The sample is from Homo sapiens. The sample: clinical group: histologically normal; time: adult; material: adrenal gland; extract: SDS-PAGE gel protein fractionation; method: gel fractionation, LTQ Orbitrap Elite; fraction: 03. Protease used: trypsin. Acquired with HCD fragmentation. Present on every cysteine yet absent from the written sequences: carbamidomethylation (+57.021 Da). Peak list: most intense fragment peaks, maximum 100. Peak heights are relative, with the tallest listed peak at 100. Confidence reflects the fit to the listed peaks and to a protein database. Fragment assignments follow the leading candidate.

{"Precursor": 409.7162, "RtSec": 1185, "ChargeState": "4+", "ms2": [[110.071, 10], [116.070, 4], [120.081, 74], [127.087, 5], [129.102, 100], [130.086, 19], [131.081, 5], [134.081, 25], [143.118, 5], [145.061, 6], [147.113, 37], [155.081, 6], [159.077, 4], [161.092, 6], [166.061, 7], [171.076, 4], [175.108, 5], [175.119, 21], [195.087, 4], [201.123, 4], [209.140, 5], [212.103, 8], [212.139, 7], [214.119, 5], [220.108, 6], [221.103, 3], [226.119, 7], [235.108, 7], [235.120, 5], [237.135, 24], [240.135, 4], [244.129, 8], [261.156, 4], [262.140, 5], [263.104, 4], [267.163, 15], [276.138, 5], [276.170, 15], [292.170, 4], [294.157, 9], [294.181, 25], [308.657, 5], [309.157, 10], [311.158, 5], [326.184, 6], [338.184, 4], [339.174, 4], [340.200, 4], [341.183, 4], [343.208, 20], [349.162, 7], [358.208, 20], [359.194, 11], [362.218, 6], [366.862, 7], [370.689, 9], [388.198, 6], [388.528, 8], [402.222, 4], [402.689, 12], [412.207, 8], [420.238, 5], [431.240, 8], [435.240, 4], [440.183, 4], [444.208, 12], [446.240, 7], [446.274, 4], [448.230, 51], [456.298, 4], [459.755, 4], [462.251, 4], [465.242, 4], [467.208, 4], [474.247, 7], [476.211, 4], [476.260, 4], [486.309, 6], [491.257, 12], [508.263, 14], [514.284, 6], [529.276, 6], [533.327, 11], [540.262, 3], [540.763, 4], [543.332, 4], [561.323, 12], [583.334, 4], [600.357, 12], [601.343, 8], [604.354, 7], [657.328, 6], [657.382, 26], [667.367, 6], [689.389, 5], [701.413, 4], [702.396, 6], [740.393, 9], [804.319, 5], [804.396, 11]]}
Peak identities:
110.071  immonium H
129.102  y1-H2O+
130.086  y1-NH3+
131.081  y2++
147.113  y1+
209.140  a2+
212.103  int(GPG)
237.135  b2+
244.129  y2-NH3+
261.156  y2+
294.157  b3+
340.200  y3-H2O+
341.183  y3-NH3+
349.162  int(HGPG)
358.208  y3+
402.222  y7++
420.238  a5+
448.230  b5+
465.242  y9-H2O++
474.247  y9++
486.309  y4+
529.276  y10-H2O++
561.323  b6+
Possible sequences: {"VHGPGIQSGTTN[Deamidated]KPNK": 0.80, "VHGPGIQ[Deamidated]SGTTNKPNK": 0.15}
Same sequence; the site is what is uncertain.
Protein: Filamin-A (FLNA, P21333); Species: Homo sapiens; Measured neutral mass: 1634.836 Da